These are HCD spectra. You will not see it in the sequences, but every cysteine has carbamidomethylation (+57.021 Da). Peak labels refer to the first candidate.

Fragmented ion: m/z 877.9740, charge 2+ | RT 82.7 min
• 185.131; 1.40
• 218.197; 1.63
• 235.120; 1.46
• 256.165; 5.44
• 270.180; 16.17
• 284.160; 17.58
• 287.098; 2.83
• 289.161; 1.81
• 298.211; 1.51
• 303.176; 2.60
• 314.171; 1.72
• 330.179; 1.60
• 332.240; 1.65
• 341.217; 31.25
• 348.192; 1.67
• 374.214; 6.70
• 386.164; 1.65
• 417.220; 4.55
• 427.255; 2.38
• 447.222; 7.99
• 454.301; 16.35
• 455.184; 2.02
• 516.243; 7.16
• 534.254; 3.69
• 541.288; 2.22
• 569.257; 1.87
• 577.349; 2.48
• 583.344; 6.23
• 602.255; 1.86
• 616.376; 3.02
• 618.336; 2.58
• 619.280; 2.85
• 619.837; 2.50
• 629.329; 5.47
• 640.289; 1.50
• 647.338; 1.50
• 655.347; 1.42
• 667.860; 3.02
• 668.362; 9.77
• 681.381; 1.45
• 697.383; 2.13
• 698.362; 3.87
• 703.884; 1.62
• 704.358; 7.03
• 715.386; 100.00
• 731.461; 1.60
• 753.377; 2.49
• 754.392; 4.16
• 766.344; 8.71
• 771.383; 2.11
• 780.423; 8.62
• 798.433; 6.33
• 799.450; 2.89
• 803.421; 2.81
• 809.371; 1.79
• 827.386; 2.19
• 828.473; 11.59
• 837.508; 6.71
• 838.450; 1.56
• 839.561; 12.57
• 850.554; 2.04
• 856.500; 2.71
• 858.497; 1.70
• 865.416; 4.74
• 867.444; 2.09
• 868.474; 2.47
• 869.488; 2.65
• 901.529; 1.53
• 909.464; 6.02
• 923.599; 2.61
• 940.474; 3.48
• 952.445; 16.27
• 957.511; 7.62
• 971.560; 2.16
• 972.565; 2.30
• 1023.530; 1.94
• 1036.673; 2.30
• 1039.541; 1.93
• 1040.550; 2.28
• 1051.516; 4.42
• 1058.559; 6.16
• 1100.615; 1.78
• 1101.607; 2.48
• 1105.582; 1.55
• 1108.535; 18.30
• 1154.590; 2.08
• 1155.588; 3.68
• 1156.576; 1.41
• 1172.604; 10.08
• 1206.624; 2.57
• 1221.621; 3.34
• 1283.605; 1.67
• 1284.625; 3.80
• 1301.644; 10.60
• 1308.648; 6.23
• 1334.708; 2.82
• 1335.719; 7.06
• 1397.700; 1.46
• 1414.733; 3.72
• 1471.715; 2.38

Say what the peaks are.
303.176 y2 +QR | 374.214 y3 +A | 618.336 y5 +PF | 715.386 y6 +P | 828.473 y7 +I | 957.511 y8 +E | 1058.559 y9 +T | 1172.604 y10 +N | 1301.644 y11 +E | 1414.733 y12 +L | 270.180 b2 +[Carbamyl]-LL | 341.217 b3 +A | 454.301 b4 +L | 583.344 b5 +E | 697.383 b6 +N | 798.433 b7 +T | 1040.550 b9 +EI | 698.362 y6-17 | 1154.590 y10-18 | 1284.625 y11-17 | 1397.700 y12-17 | 780.423 b7-18 | 909.464 b8-18 | 1023.530 b9-17 | 298.211 int. LAL | 314.171 int. ALE | 427.255 int. LALE

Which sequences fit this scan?
* [Carbamyl]-LLALENTEIPPFAQR (0.99)

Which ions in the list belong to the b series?
b2, b3, b4, b5, b6, b7 and b9.

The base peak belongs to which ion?
The annotation at m/z 715.386 is y6, which stands for the last 6 residues (PPFAQR), charge 1+.